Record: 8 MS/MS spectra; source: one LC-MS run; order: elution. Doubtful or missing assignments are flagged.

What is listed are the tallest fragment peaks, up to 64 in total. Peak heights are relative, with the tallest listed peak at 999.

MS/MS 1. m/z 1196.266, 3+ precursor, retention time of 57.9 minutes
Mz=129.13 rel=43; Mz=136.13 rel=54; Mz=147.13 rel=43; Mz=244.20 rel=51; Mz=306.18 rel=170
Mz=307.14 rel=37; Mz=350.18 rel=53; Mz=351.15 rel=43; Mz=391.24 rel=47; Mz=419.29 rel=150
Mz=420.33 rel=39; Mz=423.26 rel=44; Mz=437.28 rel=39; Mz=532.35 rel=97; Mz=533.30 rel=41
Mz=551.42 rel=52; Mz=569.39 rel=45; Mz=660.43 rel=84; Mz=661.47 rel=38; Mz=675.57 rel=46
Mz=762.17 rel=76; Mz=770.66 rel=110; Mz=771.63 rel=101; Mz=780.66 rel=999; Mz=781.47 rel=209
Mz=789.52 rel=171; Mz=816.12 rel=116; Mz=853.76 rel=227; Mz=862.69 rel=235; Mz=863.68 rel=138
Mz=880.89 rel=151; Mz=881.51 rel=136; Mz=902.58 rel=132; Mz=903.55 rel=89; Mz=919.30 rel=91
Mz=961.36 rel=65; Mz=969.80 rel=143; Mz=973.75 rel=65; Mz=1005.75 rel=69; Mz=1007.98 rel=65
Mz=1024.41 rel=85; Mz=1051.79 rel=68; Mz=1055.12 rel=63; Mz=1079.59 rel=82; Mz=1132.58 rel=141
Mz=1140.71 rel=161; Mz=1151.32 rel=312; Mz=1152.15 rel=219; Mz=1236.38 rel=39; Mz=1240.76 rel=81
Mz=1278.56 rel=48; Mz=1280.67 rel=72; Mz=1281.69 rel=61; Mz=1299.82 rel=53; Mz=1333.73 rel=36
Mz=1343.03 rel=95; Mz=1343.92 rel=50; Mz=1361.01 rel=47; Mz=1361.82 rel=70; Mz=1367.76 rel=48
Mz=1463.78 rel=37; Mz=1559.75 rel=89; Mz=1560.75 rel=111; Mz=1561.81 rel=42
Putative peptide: PAHILQEISGAYSATTTITAPPSGGQQNGGEKFEK via the M+1 peak - likely, 75%; PAHILQEISGAYSATTTITAPPSGGQQN[Deamidated]GGEKFEK - long shot, 10%
Protein's organism: Mus musculus | Measured neutral mass: 3585.776 Da (M+1 peak)
Matched peaks (best match): 129.13 is y1-18, 136.13 is imm Y, 147.13 is y1, 306.18 is b3, 391.24 is a4, 419.29 is b4, 420.33 is b4 M+1, 423.26 is y3, 532.35 is b5, 551.42 is y4, 660.43 is b6, 661.47 is b6 M+1, 770.66 is b15^2, 780.66 is y15^2, 789.52 is b7, 816.12 is y16^2, 862.69 is b17-18^2, 902.58 is b8, 903.55 is b8 M+1, 919.30 is b18-18^2, 973.75 is y19^2, 1024.41 is y20^2, 1278.56 is y12, 1280.67 is b12, 1281.69 is b12 M+1, 1333.73 is y27-18^2, 1343.03 is y27^2, 1367.76 is b13, 1463.78 is y29^2, 1559.75 is y15

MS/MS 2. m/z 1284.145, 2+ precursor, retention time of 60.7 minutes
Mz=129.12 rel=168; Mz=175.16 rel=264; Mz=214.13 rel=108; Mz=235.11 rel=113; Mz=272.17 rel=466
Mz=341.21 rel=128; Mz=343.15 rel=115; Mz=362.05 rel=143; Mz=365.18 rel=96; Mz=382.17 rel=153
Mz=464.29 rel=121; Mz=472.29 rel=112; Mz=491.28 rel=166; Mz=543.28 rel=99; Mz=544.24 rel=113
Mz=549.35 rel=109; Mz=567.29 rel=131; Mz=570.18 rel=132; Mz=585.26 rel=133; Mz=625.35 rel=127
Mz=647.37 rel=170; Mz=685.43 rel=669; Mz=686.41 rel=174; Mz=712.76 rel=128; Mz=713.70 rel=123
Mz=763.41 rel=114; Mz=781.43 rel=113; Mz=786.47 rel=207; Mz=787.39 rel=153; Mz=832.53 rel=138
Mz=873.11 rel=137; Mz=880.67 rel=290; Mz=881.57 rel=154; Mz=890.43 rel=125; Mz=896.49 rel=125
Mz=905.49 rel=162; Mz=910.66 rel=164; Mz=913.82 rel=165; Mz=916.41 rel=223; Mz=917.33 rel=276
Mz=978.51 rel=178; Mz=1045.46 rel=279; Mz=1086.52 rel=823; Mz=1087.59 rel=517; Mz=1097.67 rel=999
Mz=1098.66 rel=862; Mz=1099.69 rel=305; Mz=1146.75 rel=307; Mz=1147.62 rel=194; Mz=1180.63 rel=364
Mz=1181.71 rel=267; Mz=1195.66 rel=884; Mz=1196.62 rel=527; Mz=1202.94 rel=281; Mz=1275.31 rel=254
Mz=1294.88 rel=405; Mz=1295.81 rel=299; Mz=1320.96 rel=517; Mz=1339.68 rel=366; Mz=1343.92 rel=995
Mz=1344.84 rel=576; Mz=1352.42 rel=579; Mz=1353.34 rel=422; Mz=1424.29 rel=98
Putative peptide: GGGASSPAPVVFTVGSPPSGATPPQSTR via the M+1 peak - very likely, 90%
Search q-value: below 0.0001 | Protein's organism: Mus musculus | Measured neutral mass: 2566.275 Da (M+1 peak)
Matched peaks: 175.16 is y1, 491.28 is y4, 567.29 is b8-18, 585.26 is b8, 685.43 is y6, 686.41 is y6 M+1, 763.41 is b10-18, 781.43 is b10, 786.47 is y7, 896.49 is y9-18, 1195.66 is y12, 1196.62 is y12 M+1, 1339.68 is y14

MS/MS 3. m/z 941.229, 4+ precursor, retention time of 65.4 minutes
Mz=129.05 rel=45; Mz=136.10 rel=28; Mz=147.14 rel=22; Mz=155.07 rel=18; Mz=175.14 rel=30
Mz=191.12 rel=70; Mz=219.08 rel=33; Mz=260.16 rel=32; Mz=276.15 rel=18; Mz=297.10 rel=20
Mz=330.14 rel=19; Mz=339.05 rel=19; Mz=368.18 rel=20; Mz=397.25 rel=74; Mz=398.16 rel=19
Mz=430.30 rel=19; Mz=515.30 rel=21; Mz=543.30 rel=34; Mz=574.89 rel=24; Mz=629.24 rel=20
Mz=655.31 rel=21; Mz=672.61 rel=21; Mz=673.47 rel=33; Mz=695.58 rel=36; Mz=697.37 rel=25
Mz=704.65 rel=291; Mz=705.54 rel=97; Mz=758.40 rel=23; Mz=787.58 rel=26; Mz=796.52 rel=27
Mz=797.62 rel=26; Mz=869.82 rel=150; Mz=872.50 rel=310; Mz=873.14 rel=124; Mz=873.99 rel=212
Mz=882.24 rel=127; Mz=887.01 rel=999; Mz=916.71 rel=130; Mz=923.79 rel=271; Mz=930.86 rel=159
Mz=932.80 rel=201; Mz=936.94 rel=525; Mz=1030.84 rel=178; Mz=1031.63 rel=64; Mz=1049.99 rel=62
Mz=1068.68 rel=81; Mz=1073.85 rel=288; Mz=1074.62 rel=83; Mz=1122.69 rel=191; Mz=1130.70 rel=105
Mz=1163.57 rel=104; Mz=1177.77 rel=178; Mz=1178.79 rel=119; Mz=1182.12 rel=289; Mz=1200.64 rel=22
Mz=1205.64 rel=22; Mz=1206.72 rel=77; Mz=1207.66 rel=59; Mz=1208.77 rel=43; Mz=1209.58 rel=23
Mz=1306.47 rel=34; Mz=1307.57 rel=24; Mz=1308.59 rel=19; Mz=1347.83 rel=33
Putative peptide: AFGPGIEGKDVFREATTDFTVDSRPLTQVGGDHIK via the M+1 peak - near certain, 98%
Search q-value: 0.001 | Protein's organism: Mus musculus | Measured neutral mass: 3760.887 Da (M+1 peak)
Matched peaks: 129.05 is y1-18, 147.14 is y1, 191.12 is a2, 219.08 is b2, 260.16 is y2, 276.15 is b3, 397.25 is y3, 398.16 is y3 M+1, 430.30 is b5, 515.30 is a6, 543.30 is b6, 704.65 is y13^2, 796.52 is y22^3, 1030.84 is y28^3, 1073.85 is y29^3, 1130.70 is y31^3, 1177.77 is b22^2, 1200.64 is b12-18, 1347.83 is b25^2

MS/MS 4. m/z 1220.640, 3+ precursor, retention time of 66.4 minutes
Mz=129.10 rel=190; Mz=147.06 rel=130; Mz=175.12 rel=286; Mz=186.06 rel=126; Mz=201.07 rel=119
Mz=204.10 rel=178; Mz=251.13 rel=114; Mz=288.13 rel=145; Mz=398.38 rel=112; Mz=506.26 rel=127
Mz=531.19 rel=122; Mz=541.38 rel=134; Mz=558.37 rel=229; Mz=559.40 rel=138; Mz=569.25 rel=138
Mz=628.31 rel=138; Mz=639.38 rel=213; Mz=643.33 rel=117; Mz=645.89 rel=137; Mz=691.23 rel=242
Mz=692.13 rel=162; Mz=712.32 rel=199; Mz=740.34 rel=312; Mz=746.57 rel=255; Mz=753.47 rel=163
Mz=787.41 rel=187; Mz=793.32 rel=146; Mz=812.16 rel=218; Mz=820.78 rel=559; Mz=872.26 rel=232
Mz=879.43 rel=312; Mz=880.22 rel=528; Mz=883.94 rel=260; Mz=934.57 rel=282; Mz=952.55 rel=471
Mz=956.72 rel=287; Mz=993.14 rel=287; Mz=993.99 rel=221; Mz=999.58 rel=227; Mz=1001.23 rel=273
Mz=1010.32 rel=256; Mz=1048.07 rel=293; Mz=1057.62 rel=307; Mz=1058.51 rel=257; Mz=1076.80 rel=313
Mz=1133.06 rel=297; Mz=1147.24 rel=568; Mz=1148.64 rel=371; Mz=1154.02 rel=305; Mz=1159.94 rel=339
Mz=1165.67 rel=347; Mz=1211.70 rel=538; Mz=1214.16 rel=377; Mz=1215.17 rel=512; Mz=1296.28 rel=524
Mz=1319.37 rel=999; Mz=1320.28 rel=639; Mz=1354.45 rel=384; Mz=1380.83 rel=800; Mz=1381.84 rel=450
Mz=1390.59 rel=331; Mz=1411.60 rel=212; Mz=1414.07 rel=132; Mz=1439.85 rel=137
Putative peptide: SISYSSQKAPSGVSETEEVALQPLLTPKDEVQLK via the M+1 peak - toss-up, 50%; SISYSSQKAPSGVSETEEVALQ[Deamidated]PLLTPKDEVQLK - long shot, 5%
Measured neutral mass: 3658.898 Da (M+1 peak)
Matched peaks (best match): 129.10 is y1-18, 147.06 is y1, 201.07 is b2, 288.13 is b3, 569.25 is b11^2, 691.23 is y12^2, 753.47 is b7, 934.57 is b18^2 or b9-18, 952.55 is b9, 956.72 is y8, 1057.62 is y9, 1058.51 is y9 M+1, 1154.02 is y32^3, 1354.45 is y25^2, 1380.83 is y12, 1381.84 is y12 M+1

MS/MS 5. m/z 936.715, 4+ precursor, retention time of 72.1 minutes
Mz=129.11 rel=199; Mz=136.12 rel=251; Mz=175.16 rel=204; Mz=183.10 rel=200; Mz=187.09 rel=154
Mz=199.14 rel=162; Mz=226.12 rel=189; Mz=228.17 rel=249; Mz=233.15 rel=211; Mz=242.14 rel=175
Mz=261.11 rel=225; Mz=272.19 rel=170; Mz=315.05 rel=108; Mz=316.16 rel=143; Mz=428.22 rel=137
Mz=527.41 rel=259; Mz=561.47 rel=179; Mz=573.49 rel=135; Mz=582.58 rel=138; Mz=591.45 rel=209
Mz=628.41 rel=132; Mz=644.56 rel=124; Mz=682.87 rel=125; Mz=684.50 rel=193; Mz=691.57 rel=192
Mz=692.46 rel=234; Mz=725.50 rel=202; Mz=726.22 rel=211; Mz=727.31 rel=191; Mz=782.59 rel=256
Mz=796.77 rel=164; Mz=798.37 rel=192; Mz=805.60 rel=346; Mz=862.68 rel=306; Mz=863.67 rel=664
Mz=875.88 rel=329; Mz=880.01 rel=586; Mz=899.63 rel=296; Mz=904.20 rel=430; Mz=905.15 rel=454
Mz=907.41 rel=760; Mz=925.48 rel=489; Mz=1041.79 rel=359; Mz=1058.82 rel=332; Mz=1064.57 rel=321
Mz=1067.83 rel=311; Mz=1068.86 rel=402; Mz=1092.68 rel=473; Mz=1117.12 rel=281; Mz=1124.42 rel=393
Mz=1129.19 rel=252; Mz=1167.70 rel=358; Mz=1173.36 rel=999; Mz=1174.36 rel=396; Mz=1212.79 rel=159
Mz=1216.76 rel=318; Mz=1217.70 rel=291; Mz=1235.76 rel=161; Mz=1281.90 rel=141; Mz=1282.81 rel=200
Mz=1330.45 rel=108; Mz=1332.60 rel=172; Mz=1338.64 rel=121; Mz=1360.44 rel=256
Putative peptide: SHPSLSTTNQQMSPIIQSVGSTSSS[Phospho]PALLGIREPR - toss-up, 60%; SHPSLSTTNQQMSPIIQSVGSTSS[Phospho]SPALLGIREPR - long shot, 10%; SHPSLSTTNQQMSPIIQS[Phospho]VGSTSSSPALLGIREPR - long shot, 10%; SHPSLSTTNQQMSPIIQSVGSTS[Phospho]SSPALLGIREPR - long shot, 10%
Localization is not certain.
Protein's organism: Mus musculus | Measured neutral mass: 3742.831 Da
Matched peaks (best match): 175.16 is y1, 272.19 is y2, 527.41 is b10^2, 561.47 is y10^2, 591.45 is b11^2, 682.87 is y13-98^2, 692.46 is b7-18, 782.59 is y14^2 or y22^3, 805.60 is b15^2 or y16-98^2, 904.20 is y17^2, 907.41 is b9-18, 925.48 is b9, 1067.83 is y20^2, 1124.42 is y21^2 or y22-98^2, 1167.70 is y23-98^2, 1173.36 is y22^2, 1216.76 is y23^2

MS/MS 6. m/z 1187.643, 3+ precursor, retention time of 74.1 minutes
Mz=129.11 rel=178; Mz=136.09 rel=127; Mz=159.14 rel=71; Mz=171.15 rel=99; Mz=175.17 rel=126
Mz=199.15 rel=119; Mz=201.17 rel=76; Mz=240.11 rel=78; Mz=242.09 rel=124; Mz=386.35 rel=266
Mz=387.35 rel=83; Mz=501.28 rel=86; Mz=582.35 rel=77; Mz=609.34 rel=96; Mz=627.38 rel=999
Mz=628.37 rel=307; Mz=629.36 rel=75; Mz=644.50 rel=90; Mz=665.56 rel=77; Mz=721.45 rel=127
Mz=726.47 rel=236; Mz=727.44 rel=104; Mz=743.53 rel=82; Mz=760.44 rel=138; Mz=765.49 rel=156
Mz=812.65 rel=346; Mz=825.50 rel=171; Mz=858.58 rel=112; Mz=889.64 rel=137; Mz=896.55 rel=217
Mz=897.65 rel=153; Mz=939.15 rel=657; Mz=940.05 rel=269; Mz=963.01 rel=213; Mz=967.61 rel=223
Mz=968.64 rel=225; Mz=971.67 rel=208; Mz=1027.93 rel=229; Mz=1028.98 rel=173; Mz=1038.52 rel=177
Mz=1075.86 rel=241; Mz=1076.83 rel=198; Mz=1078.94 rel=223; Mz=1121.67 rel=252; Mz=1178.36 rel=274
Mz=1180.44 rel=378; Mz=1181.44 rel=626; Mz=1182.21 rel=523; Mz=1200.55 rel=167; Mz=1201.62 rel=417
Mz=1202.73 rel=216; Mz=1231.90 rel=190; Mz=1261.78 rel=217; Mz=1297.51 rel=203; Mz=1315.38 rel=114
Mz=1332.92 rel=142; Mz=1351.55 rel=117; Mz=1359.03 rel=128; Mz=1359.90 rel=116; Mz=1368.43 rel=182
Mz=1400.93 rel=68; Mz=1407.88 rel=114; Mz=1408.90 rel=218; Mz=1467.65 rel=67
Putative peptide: VVTPLHINLSGQKDSGISLENGVYAAAVVPGSPAAK via the M+1 peak - likely, 75%; VVTPLHINLSGQKDSGISLEN[Deamidated]GVYAAAVVPGSPAAK - long shot, 5%; VVTPLHIN[Deamidated]LSGQKDSGISLENGVYAAAVVPGSPAAK - long shot, 5%
The extra dalton could be deamidation or an isotope peak.
Protein's organism: Mus musculus | Measured neutral mass: 3559.907 Da (M+1 peak)
Matched peaks (best match): 129.11 is y1-18, 136.09 is imm Y, 171.15 is a2, 199.15 is b2, 201.17 is y2-17, 386.35 is y4, 387.35 is y4 M+1, 609.34 is y7-18, 627.38 is y7, 628.37 is y7 M+1, 726.47 is y8, 727.44 is y8 M+1, 760.44 is b7, 825.50 is y9, 858.58 is y27^3, 896.55 is y10, 897.65 is y10 M+1, 967.61 is y11, 971.67 is b19-18^2, 1038.52 is y12, 1121.67 is b22-18^2 or y34^3, 1180.44 is b23^2, 1181.44 is precursor-18^3, 1201.62 is y13, 1202.73 is y13 M+1, 1261.78 is b24^2, 1297.51 is b25^2, 1332.92 is b26^2, 1368.43 is b27^2, 1400.93 is y29^2, 1408.90 is b28-18^2, 1467.65 is b29^2

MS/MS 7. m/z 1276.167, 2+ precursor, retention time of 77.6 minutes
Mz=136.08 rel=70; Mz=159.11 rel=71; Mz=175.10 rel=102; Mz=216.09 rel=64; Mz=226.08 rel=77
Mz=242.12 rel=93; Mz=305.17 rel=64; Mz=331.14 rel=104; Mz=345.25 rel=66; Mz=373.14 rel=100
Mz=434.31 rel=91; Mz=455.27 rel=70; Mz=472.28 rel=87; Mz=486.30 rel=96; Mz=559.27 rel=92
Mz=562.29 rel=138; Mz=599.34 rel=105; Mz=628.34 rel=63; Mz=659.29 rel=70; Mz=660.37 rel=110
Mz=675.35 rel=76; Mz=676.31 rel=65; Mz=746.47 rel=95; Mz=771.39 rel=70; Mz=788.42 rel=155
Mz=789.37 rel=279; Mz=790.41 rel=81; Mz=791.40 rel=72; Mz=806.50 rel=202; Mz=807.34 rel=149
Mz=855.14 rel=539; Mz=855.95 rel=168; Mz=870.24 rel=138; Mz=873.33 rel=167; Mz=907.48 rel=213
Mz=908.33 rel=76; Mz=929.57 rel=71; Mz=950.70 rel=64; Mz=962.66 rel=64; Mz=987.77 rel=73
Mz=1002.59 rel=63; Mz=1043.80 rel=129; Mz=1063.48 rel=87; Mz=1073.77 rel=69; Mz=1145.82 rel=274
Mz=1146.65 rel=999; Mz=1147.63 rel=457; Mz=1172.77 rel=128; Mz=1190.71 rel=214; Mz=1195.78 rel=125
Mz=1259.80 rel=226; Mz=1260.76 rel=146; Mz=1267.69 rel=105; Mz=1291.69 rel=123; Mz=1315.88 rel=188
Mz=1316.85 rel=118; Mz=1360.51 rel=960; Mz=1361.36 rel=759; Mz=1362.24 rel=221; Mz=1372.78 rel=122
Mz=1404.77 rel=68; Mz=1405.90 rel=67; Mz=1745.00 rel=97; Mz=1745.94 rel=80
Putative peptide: LGYAGNTEPQFIIPSCIAIKESAK via the M+1 peak - near certain, 99%
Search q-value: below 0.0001 | Protein's organism: Mus musculus | Measured neutral mass: 2550.319 Da (M+1 peak)
Matched peaks: 136.08 is imm Y, 305.17 is y3, 434.31 is y4, 559.27 is b6-17, 562.29 is y5, 659.29 is b7-18, 660.37 is b7-17, 675.35 is y6, 746.47 is y7, 788.42 is b8-18, 789.37 is b8-17, 790.41 is b8-17 M+1, 806.50 is b8, 873.33 is y16^2, 962.66 is y9, 1073.77 is y20^2, 1146.65 is y11, 1147.63 is y11 M+1, 1190.71 is y22^2, 1259.80 is y12, 1260.76 is y12 M+1, 1291.69 is b12, 1372.78 is y13, 1404.77 is b13, 1405.90 is b13 M+1, 1745.00 is y16, 1745.94 is y16 M+1

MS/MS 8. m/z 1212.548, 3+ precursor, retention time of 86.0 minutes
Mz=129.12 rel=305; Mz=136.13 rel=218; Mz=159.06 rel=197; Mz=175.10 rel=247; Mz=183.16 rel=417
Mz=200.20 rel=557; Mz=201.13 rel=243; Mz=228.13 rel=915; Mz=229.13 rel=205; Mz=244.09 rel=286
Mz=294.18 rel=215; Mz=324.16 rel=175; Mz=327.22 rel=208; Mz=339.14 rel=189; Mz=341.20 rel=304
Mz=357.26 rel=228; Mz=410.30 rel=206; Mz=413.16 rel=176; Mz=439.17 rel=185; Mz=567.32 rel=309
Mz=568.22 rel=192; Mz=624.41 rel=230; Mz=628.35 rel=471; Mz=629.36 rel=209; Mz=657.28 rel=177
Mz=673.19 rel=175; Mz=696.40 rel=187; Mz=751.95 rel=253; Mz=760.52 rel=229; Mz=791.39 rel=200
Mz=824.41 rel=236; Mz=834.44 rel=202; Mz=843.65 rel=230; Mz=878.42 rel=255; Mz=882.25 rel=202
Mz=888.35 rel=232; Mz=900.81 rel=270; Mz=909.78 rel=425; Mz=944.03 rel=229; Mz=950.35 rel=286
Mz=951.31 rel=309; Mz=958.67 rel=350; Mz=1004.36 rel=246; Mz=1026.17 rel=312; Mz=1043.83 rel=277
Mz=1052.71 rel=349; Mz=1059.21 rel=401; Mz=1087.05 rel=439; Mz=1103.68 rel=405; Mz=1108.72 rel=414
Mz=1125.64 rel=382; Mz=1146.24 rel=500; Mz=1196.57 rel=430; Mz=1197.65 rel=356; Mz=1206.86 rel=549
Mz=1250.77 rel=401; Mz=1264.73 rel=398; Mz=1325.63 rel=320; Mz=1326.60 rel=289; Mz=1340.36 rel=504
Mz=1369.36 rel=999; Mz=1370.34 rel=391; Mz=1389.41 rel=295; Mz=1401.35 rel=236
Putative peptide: QVINEGEEPENFFWVGIGAQ[Deamidated]KPYDDDAEYM[Oxidation]K - long shot, 35%; QVINEGEEPENFFWVGIGAQKPYDDDAEYM[Oxidation]K via the M+1 peak - long shot, 5%
The extra dalton could be deamidation or an isotope peak.
Measured neutral mass: 3634.622 Da
Matched peaks (best match): 129.12 is y1-18, 136.13 is imm Y, 159.06 is imm W, 200.20 is a2, 228.13 is b2, 294.18 is y2, 324.16 is b3-17, 341.20 is b3, 439.17 is y3-18, 567.32 is b5-17, 624.41 is b6-17, 657.28 is y5, 760.52 is y12^2, 824.41 is y14^2, 882.25 is b8-17, 909.78 is y16^2 or b15^2, 1059.21 is b19^2, 1125.64 is y19^2 or b10, 1206.86 is precursor-18^3, 1369.36 is y23^2

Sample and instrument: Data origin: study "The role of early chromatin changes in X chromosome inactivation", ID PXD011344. The sample derives from Mus musculus. Nuclear extracts, anti-FLAG M2 magnetic bead IP, on-bead trypsin/LysC digestion, C18 StageTip desalting; nano-LC on 50 cm C18 column, 100 min gradient, Orbitrap Fusion with HCD fragmentation and ion trap MS2; label-free quantification. Recorded for this sample: strain: TX1072 female embryonic stem cell line or derived clone; material: embryonic stem cell nuclear extract; extract: anti-FLAG immunoprecipitation, on-bead digest. The protease here was trypsin. The measurements used Orbitrap Fusion as the mass spectrometer and HCD for fragmentation. Fragment m/z values are accurate only to about 0.5.